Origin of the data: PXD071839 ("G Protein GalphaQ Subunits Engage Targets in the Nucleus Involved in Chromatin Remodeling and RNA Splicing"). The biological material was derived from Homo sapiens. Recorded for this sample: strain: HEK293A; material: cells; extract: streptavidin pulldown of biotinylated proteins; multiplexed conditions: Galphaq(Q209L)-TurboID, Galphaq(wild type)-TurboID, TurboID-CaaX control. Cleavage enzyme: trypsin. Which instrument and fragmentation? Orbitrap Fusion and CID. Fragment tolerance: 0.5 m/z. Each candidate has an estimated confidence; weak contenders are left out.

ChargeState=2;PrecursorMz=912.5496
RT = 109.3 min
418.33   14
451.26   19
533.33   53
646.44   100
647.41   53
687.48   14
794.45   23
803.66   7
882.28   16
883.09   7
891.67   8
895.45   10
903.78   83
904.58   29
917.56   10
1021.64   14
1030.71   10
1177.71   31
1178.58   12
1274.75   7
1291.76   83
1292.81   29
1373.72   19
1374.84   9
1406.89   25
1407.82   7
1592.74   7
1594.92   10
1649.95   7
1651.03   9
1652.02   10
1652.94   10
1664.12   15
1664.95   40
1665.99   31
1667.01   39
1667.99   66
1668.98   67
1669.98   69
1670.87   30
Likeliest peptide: [+304.2071]-LDNFINRPVK[+304.2071]
Conf.: very strong
Calculated monoisotopic mass: 1823.0914 Da
Precursor error: -3.7 ppm
Intensity explained: 56%
Bond coverage: 7 of 9
Protein match: Bifunctional ligase/repressor BirA (birA, P06709)
Residues: 268-277
Taxon: Escherichia coli
Order not shown by the fragments: R7-V9
Matched peaks: y_1 +K[+304.2071] (451.26) | y_4 +RPV (803.66) | y_5 +N (917.56) | y_6 +I (1030.71) | y_7 +F (1177.71) | y_8 +N (1291.76) | y_8^2+ (646.44) | y_9 +D (1406.89) | b_1 +[+304.2071]-L (418.33) | b_2 +D (533.33) | b_4 +NF (794.45) | b_6 +IN (1021.64) | b_9 +RPV (1373.72) | b_9^2+ (687.48) | y_3 or b_3 (647.41) | prec-H2O^2+ (903.78) | y_7 iso1 (1178.58) | y_8 iso1 (1292.81) | b_9 iso1 (1374.84) | y_9 iso1 (1407.82)